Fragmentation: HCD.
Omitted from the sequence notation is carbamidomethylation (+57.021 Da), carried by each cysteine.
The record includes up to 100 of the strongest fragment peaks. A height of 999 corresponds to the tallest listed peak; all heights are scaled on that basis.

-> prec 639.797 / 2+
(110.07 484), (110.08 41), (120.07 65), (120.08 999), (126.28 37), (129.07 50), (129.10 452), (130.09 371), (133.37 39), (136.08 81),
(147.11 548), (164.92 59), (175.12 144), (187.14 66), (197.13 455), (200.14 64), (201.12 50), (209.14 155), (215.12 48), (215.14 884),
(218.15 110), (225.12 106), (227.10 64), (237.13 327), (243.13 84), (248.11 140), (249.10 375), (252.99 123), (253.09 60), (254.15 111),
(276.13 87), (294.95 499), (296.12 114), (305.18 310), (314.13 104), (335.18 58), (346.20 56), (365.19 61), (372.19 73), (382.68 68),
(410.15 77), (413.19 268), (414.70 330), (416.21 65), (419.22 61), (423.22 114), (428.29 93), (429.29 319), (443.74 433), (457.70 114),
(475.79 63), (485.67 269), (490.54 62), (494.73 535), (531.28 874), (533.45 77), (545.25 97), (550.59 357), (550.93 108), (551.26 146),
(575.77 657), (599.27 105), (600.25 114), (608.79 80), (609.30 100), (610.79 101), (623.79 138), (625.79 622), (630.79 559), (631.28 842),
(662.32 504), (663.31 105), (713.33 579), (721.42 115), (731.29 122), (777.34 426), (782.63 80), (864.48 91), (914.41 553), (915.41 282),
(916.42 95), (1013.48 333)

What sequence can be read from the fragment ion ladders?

The precursor at m/z 639.797, charge 2+, has a neutral mass of 1277.579 Da.

Series: y; read from: C-terminus; start: water plus a proton (19.018):
y1 147.11: +128.09 = K
y2 218.15: +71.04 = A
y3 305.18: +87.03 = S
y5 531.28: +226.10 = a gap that fits E + P (order open)
y6 662.32: +131.04 = M
y7 777.34: +115.02 = D
y8 914.41: +137.07 = H
y9 1013.48: +99.07 = V
MH+ - last y ion: 265.11 = a gap that fits H + Q (order open)

Partial sequence: <gap 265.11>VHDM<gap 226.10>SAK.

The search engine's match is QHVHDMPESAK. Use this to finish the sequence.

265.11: QH, 265.117 by calculation
226.10: PE, 226.095 by calculation
The whole peptide comes to 1277.582 Da, against 1277.579 measured.

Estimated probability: 99%
Ion assignments:
- 110.07: imm(H)
- 129.10: y1-H2O
- 130.09: y1-NH3
- 147.11: y1
- 200.14: y2-H2O
- 201.12: y2-NH3
- 209.14: internal HV-CO
- 218.15: y2
- 227.10: internal PE
- 237.13: internal HV
- 248.11: b2-H2O
- 249.10: b2-NH3
- 253.09: internal HD
- 296.12: internal PES-H2O
- 305.18: y3
- 314.13: internal PES
- 365.19: b3
- 416.21: y4-H2O
- 457.70: y8^2+
- 531.28: y5
- 575.77: y10^2+
- 599.27: b5-H2O
- 600.25: b5-NH3
- 630.79: precursor-H2O^2+
- 631.28: precursor-NH3^2+
- 662.32: y6
- 731.29: b6-NH3
- 777.34: y7
- 914.41: y8
- 1013.48: y9